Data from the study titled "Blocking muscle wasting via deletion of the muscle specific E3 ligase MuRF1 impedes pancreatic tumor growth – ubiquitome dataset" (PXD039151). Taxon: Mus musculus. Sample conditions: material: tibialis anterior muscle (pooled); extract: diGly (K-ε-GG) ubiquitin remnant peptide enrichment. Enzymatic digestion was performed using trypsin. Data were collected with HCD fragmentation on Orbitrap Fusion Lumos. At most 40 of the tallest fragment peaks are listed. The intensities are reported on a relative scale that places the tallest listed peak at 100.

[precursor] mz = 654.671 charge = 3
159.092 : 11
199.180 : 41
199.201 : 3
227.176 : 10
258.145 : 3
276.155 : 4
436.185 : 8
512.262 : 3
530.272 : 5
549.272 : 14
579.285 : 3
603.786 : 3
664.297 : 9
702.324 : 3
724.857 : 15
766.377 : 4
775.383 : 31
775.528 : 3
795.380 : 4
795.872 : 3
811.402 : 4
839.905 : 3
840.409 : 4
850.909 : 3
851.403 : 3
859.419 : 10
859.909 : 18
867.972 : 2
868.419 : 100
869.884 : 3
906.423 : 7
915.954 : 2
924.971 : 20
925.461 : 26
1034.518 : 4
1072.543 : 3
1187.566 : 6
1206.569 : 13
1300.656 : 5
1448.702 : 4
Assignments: [(159.092, "W immonium"), (199.180, "a2"), (227.176, "b2"), (258.145, "y2-H2O"), (276.155, "y2"), (436.185, "y3"), (512.262, "internal-WTK(gg)-H2O"), (530.272, "internal-WTK(gg)"), (549.272, "y4"), (579.285, "y13^3+"), (603.786, "y10^2+"), (664.297, "y5"), (724.857, "y11^2+"), (766.377, "y12-H2O^2+"), (775.383, "y12^2+"), (859.419, "y13-H2O^2+"), (859.909, "y13-NH3^2+"), (868.419, "y13^2+"), (906.423, "y7"), (915.954, "y14-H2O^2+"), (924.971, "y14^2+"), (1034.518, "y8"), (1206.569, "y10"), (1448.702, "y11")]
Best candidate: IIWTK(gg)GDKELDLC(cam)EK 99%
Modified residues: a diglycine remnant of ubiquitin on K5 and carbamidomethylation on C13; Elemental formula: C86H140N22O28S; Share of listed intensity explained: 81%; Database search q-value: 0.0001; Protein's organism: Mus musculus; Order not shown by the fragments: G6-D7, E9-L10, E14-K15